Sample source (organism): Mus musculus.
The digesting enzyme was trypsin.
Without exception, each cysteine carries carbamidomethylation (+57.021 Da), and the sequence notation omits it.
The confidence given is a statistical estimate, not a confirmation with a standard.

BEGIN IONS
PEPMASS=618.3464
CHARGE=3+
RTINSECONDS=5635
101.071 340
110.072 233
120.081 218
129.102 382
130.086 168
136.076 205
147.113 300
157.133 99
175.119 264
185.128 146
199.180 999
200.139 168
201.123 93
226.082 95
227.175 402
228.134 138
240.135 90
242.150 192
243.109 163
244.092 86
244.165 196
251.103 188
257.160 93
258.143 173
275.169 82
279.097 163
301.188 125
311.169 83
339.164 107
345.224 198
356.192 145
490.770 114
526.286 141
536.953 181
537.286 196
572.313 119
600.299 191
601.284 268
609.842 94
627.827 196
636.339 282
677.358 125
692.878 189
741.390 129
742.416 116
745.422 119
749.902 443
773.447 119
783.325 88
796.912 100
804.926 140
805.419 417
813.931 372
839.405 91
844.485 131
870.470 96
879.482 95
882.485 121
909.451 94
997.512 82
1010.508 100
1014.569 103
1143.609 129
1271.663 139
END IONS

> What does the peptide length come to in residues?
15 residues in total.

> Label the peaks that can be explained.
Imm-Q 101.071 | y1-H2O 129.102 | y1-NH3 130.086 | y1 147.113 | a2 199.180 | int. NI-CO 200.139 | int. EN-H2O 226.082 | b2 227.175 | int. NI 228.134 | int. LQ 242.150 | int. QN 243.109 | int. EN 244.092 | y2-H2O 257.160 | y2-NH3 258.143 | y2 275.169 | int. LQN 356.192 | y9++ 572.313 | y10-NH3++ 627.827 | y10++ 636.339 | y11++ 692.878 | y12-NH3++ 741.390 | y12++ 749.902 | y13-H2O++ 804.926 | y13-NH3++ 805.419 | y13++ 813.931 | y14++ 870.470 | y8 1014.569 | y9 1143.609 | y10 1271.663

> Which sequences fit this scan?
1. LLQNIQENIRENLQK	0.99